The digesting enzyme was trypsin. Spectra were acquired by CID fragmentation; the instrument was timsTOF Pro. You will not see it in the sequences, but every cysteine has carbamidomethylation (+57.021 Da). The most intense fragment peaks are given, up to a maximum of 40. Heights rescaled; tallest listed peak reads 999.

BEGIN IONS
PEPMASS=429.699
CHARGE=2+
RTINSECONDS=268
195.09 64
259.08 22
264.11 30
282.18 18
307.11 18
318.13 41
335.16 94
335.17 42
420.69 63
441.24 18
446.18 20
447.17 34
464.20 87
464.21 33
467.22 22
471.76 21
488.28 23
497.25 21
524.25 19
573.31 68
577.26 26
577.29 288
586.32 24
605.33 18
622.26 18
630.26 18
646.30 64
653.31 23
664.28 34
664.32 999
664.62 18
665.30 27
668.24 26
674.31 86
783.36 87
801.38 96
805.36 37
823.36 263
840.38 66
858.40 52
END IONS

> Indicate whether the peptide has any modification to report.
No reportable modification.

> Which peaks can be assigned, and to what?
y2 +CR = 335.16, y3 +E = 464.20, y4 +I = 577.29, y5 +S = 664.32, y6 +H = 801.38, b2 +GH = 195.09, b5 +SIE = 524.25, y2-NH3 = 318.13, y3-H2O = 446.18, y3-NH3 = 447.17, y5-H2O = 646.30, y6-H2O = 783.36, b3-H2O = 264.11, parent-H2O++ = 420.69, parent = 858.40

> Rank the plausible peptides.
GHSIECR
Confidence: almost certain, 99%

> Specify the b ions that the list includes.
b2 and b5.

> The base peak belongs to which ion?
The peak at m/z 664.32 comes from y5, that is, the last 5 residues (SIECR), charge 1+.

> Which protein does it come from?
Biotin carboxylase, chloroplastic (CAC2, O04983), residues 404 to 410; the same sequence is also encoded elsewhere (other genes: 4).